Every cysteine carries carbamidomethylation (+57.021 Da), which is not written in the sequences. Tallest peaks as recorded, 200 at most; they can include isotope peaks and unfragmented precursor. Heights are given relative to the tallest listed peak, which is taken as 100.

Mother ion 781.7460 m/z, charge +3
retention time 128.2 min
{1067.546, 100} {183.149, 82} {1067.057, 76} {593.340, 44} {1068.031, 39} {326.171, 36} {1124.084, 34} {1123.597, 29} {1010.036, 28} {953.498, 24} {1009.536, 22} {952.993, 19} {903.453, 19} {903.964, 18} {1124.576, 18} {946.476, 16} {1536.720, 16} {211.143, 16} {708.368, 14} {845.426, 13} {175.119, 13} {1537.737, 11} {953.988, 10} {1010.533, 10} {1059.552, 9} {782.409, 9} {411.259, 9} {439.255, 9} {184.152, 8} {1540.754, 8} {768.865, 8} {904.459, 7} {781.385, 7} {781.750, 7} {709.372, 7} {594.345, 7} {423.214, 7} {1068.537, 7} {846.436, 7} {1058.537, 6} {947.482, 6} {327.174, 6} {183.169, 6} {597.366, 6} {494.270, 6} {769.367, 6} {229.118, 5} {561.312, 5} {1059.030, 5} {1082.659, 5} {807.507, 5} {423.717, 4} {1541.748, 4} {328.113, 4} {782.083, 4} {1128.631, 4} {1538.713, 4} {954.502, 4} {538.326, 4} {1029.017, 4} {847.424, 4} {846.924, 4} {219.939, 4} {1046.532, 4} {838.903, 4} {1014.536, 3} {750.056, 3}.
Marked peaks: 175.12 (y1), 183.15 (a2), 184.15 (a2 isotope), 211.14 (b2), 229.12 (internal ID), 326.17 (b3), 327.17 (b3 isotope), 411.26 (a4), 423.21 (y7++), 423.72 (y7++ isotope), 439.26 (b4), 494.27 (y4), 538.33 (b5), 561.31 (b10++), 593.34 (y5), 594.35 (y5 isotope), 708.37 (y6), 709.37 (y6 isotope), 768.87 (y13++), 769.37 (y13++ isotope), 781.75 (prec+++), 782.08 (prec+++ isotope), 807.51 (b7), 845.43 (y7), 846.44 (y7 isotope), 846.92 (y14++), 847.42 (y14++ isotope), 903.45 (y15++), 946.48 (y8), 947.48 (y8 isotope), 952.99 (y16++), 953.50 (y16++ isotope), 1009.54 (y17++), 1010.04 (y17++ isotope), 1010.53 (y17++ 2nd isotope), 1058.54 (y18-NH3++), 1059.03 (y18-NH3++ isotope), 1059.55 (y9), 1067.06 (y18++), 1123.60 (y19++), 1536.72 (y13)
Interpretation: PIDIVLRPGCYLTHDVGVYR
How sure: 99%
Calculated monoisotopic mass: 2342.2205 Da
Precursor mass error: -1.9 ppm
Share of listed intensity explained: 66%
Source protein: Enzyme (Rmet_4770, Q1LDZ4)
Organism: Cupriavidus metallidurans
Precursor neutral mass: 2342.216 Da
Stretches of unproven order: P8-C10, G17-Y19

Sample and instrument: The sample under study is from Cupriavidus metallidurans CH34. Sample conditions: medium: Tris-buffered mineral salt medium with sodium gluconate. The proteins had been digested by trypsin. MS2 spectra: HCD, acquired on Orbitrap Exploris 480.